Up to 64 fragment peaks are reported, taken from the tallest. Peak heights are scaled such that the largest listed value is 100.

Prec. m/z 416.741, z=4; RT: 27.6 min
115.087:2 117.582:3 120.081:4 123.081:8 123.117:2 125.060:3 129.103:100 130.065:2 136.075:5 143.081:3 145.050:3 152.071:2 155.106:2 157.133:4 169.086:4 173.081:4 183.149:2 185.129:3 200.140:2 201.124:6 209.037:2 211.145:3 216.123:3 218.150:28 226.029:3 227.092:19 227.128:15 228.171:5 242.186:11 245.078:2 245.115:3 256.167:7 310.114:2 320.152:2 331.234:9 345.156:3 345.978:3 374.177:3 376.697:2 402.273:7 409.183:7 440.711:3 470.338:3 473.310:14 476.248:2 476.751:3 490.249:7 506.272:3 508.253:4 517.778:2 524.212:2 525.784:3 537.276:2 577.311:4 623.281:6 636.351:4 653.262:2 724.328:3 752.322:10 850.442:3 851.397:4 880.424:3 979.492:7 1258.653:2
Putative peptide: VKVDGHVDEVLAALKA
Assignment confidence: secure, 99%
Chemical formula: C74H126N20O23 | Monoisotopic mass: 1662.9305 Da | From protein: thioredoxin-dependent peroxiredoxin (bcp, A0A0K2GAH9) | Protein positions: 140-155 | Observed mass: 1662.935 Da
Fragment matches: y2-H2O at 200.140, y2-NH3 at 201.124, b2-NH3 at 211.145, y2 at 218.150, b2 at 228.171, int LAA at 256.167, int DGH at 310.114, y3 at 331.234, y4 at 402.273, int VDGH at 409.183, y5 at 473.310, b9 2+ at 490.249, b6 at 636.351, b8 at 850.442, b9 at 979.492

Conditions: Sample: Nitrospira moscoviensis. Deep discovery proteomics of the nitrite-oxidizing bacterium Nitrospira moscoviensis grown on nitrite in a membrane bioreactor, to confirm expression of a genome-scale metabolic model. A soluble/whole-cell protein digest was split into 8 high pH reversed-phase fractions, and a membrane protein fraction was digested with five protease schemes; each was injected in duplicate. Sample details: strain: M-1; genome: NZ_CP011801.1; material: cells; medium: NOB mineral salts medium with nitrite; setting: membrane bioreactor, steady state; extract: membrane protein fraction (DDM solubilised). The peptides come from proteins digested with trypsin. Acquisition instrument: Q Exactive.